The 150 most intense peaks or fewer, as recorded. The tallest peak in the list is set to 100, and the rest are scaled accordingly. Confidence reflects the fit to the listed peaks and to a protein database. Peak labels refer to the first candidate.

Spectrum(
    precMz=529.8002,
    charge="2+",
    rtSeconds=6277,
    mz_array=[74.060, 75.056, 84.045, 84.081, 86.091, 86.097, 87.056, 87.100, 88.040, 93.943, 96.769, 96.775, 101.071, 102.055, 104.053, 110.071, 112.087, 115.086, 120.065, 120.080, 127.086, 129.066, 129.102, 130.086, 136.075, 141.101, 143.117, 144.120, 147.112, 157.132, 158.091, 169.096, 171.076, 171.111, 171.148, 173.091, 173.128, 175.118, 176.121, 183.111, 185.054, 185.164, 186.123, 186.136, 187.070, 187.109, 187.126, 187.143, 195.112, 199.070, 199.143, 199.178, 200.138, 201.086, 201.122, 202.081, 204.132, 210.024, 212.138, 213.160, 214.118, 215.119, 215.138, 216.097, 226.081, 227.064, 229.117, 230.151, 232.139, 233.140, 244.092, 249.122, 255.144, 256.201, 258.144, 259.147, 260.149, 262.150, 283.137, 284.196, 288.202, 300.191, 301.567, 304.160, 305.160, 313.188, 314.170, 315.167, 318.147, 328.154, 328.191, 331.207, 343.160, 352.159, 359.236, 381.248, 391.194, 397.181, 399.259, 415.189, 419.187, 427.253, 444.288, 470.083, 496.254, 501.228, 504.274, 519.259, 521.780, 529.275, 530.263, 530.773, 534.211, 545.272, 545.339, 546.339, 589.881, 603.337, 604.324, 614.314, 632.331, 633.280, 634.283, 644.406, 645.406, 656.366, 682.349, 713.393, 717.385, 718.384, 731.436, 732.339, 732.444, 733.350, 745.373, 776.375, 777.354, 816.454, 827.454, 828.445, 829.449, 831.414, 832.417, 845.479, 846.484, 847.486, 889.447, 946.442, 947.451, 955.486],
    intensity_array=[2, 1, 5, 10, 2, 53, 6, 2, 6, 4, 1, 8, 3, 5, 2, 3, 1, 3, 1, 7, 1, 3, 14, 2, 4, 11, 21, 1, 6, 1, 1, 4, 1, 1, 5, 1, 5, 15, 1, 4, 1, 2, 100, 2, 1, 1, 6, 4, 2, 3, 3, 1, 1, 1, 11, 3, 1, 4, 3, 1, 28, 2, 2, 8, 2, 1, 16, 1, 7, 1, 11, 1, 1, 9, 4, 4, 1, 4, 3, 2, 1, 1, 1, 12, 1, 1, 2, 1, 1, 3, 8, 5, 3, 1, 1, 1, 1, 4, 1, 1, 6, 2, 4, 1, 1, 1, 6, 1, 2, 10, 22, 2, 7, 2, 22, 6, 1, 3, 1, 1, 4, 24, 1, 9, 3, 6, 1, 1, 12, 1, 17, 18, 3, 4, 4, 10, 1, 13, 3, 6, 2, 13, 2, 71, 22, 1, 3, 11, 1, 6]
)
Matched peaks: y1 +R (175.12) | y2 +G (232.14) | y3 +V (331.21) | y4 +L (444.29) | y5 +T (545.34) | y6 +V (644.41) | y7 +S (731.44) | y8 +N (845.48) | b2 +(+57.02)-GV (214.12) | b4 +NS (415.19) | b8 (827.45) | y1-NH3 (158.09) | y8-NH3 (828.45) | b4-H2O (397.18) | b5-H2O (496.25) | a1 (87.06) | a2 (186.12) | internal SV-H2O (169.10) | internal VT-CO (173.13) | internal VT-H2O (183.11) | internal LV-CO (185.16) | internal SV (187.11) | internal TL-CO (187.14) | internal VT (201.12) | internal NS (202.08) | internal LV (213.16) | internal TL (215.14) | Imm-T (74.06) | Imm-L/I (86.10) | Imm-R-NH3 (112.09) | Imm-L/I 13C (87.10) | y1 13C (176.12) | b2 13C (215.12) | y2 13C (233.14) | y5 13C (546.34) | y6 13C (645.41) | y7 13C (732.44) | y8-NH3 13C (829.45) | y8 13C (846.48) | y8 13C2 (847.49)
Possible peptides:
- (+57.02)-GVNSVTLVGR, probability 0.60

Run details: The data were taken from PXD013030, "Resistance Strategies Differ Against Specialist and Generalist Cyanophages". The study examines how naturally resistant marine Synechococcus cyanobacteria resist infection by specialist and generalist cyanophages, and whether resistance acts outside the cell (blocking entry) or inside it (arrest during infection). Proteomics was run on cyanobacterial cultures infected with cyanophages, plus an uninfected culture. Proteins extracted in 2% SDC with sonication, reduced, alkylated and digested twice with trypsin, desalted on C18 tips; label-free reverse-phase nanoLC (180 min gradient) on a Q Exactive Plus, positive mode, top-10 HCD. Recorded for this sample: organism: Synechococcus; treatment: cyanophage infection. Protein digestion was performed with trypsin. Tandem mass spectra were obtained by HCD.